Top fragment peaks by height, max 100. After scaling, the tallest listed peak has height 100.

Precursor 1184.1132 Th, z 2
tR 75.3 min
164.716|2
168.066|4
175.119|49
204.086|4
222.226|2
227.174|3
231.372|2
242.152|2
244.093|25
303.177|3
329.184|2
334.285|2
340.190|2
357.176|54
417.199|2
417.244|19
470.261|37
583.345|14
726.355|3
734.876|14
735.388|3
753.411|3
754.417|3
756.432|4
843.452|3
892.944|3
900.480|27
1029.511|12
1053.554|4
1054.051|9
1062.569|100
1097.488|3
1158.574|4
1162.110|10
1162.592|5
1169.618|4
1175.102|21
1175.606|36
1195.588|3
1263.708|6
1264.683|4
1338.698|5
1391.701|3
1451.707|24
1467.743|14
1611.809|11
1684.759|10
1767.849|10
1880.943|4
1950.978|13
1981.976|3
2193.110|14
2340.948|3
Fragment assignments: 1062.569 (y19^2), 357.176 (b3), 175.119 (y1), 470.261 (b4), 1175.606 (p-17^2), 900.480 (y8), 244.093 (b2), 1451.707 (y13-17), 1175.102 (p-18^2), 417.244 (y3), 583.345 (b5), 734.876 (y13^2), 1467.743 (b13), 2193.110 (b20), 1950.978 (b18), 1029.511 (y9), 1611.809 (b15), 1767.849 (y16-17), 1054.051 (y19-17^2), 1338.698 (b12), 756.432 (y6), 1880.943 (y17-17), 1053.554 (b10), 1158.574 (y10), 892.944 (y16^2), 843.452 (y7), 227.174 (int. LL), 726.355 (y13-17^2), 753.411 (b7-18), 329.184 (a3), 340.190 (int. PLE)
Best match: (cam)-ADLLLSTQPGREEGSPLELER
Probability: 75%
Not ruled out: none in contention

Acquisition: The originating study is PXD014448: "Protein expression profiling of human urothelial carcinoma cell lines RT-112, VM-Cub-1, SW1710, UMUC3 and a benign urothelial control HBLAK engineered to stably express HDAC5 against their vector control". The specimen is from Homo sapiens. Conditions of this sample: strain: VM-CUB-1; material: cultured cells; genotype: empty vector control; health: urothelial carcinoma; medium: DMEM GlutaMAX with 10% fetal calf serum. Digestion protease: trypsin. The peptide ions were fragmented by HCD; the mass spectrometer was Q Exactive.